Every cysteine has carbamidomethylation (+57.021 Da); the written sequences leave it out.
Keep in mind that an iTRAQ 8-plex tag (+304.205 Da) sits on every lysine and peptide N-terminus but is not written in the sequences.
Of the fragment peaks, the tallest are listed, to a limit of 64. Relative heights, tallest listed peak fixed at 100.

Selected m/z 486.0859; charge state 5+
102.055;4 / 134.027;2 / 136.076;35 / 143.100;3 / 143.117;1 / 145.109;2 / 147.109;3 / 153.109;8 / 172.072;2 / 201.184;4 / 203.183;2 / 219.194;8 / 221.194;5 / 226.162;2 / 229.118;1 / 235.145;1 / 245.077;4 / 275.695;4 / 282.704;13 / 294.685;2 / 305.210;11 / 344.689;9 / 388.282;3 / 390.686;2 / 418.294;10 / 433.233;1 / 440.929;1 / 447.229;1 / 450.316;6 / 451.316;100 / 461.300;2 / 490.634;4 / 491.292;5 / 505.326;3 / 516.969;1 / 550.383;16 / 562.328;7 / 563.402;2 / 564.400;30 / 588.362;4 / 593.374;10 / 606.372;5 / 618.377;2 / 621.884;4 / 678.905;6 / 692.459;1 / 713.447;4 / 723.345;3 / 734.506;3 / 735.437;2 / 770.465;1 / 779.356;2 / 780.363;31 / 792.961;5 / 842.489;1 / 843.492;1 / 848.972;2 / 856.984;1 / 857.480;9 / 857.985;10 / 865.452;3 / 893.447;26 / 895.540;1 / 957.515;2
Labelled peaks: immonium E = 102.055, immonium Y = 136.076, internal GN = 172.072, y1²⁺ = 226.162, internal LD = 229.118, internal DE = 245.077, y2²⁺ = 275.695, whole tag = 305.210, b1 = 418.294, y1 = 451.316, b2 = 505.326, y2 = 550.383, b3-H2O = 588.362, b5²⁺ = 593.374, b3 = 606.372, b6²⁺ = 621.884, b7²⁺ = 678.905, y3 = 713.447, b9²⁺ = 792.961, y4 = 842.489, y4 iso1 = 843.492, b10-NH3²⁺ = 848.972, b10²⁺ = 857.480, b10²⁺ iso1 = 857.985, y5 = 957.515
Best match: LSTFKGNLDEYVK
Certainty: 0.99
Mods: only the fixed ones | Theoretical neutral mass: 2425.3985 Da | Explained intensity: 56% | Bond coverage: 11 of 12 | Precursor neutral mass: 2425.393 Da | Order not shown by the fragments: F4-K5

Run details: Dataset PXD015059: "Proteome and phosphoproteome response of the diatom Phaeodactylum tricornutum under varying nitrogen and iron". Sample: Phaeodactylum tricornutum. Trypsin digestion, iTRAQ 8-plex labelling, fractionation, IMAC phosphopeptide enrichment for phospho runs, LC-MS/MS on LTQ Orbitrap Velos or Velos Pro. Digestion protease: trypsin. Spectra from LTQ Orbitrap Velos.